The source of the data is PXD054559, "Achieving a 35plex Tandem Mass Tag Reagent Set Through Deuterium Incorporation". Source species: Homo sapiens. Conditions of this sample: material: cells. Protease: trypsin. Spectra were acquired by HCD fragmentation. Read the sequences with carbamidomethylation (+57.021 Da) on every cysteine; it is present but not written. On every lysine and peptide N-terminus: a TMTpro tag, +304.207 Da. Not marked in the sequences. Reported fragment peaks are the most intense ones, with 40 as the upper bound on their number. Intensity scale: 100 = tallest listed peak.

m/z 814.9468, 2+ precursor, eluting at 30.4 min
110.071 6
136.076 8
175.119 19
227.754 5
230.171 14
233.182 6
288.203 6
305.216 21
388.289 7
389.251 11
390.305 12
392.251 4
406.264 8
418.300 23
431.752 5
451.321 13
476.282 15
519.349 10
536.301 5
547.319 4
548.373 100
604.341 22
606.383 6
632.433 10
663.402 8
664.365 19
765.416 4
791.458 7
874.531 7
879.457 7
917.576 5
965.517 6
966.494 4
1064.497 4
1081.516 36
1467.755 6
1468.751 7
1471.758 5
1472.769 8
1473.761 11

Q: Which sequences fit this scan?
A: IMDTNSDPK (99%)

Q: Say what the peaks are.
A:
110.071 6 unassigned
136.076 8 unassigned
175.119 19 unassigned
227.754 5 unassigned
230.171 14 unassigned
233.182 6 unassigned
288.203 6 unassigned
305.216 21 whole tag
388.289 7 unassigned
389.251 11 unassigned
390.305 12 a1+
392.251 4 unassigned
406.264 8 unassigned
418.300 23 b1+
431.752 5 unassigned
451.321 13 y1+
476.282 15 unassigned
519.349 10 unassigned
536.301 5 unassigned
547.319 4 unassigned
548.373 100 y2+
604.341 22 unassigned
606.383 6 unassigned
632.433 10 unassigned
663.402 8 y3+
664.365 19 b3+
765.416 4 b4+
791.458 7 unassigned
874.531 7 unassigned
879.457 7 b5+
917.576 5 unassigned
965.517 6 y6+
966.494 4 b6+
1064.497 4 b7-NH3+
1081.516 36 b7+
1467.755 6 unassigned
1468.751 7 unassigned
1471.758 5 unassigned
1472.769 8 unassigned
1473.761 11 unassigned

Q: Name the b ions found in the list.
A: b1, b3, b4, b5, b6 and b7.